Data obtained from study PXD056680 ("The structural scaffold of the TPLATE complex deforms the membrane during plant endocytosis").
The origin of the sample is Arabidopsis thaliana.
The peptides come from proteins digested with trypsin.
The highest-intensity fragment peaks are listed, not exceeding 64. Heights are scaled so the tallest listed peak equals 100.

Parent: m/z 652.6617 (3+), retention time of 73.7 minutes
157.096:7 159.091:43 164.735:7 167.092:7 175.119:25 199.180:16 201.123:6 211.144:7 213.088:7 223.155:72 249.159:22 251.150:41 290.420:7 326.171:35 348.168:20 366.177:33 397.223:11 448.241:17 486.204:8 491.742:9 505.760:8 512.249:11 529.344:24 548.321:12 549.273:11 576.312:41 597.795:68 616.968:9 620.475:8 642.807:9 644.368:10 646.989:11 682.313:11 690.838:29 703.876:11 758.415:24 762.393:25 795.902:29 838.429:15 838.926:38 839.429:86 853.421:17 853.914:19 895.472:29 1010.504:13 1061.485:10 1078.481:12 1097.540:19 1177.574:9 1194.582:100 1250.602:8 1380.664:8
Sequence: HIDPLWPSDHNDQLLR
How sure: 0.99
Monoisotopic mass: 1954.9650 Da
Mass error: -0.9 ppm
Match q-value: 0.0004
Order not fixed by the main ion series: H1-I2, P4-L5, Q13-L15
Assigned peaks:
* 1194.582 = y10
* 223.155 = a2
* 597.795 = y10++
* 159.091 = immonium W
* 251.150 = b2
* 576.312 = b5
* 326.171 = int. IDP
* 366.177 = b3
* 795.902 = y13++
* 895.472 = y7
* 690.838 = y11++
* 175.119 = y1
* 762.393 = b6
* 529.344 = y4
* 758.415 = y6
* 348.168 = b3-H2O
* 1097.540 = y9
* 448.241 = y7++
* 853.421 = y14++
* 1010.504 = y8
* 548.321 = a5
* 512.249 = int. DPLW
* 397.223 = int. PLW
* 549.273 = y9++
* 682.313 = y11-NH3++
* 646.989 = precursor-NH3+++
* 644.368 = y5
* 1177.574 = y10-NH3
* 1380.664 = y11
* 505.760 = y8++
* 213.088 = int. DP
* 211.144 = int. PL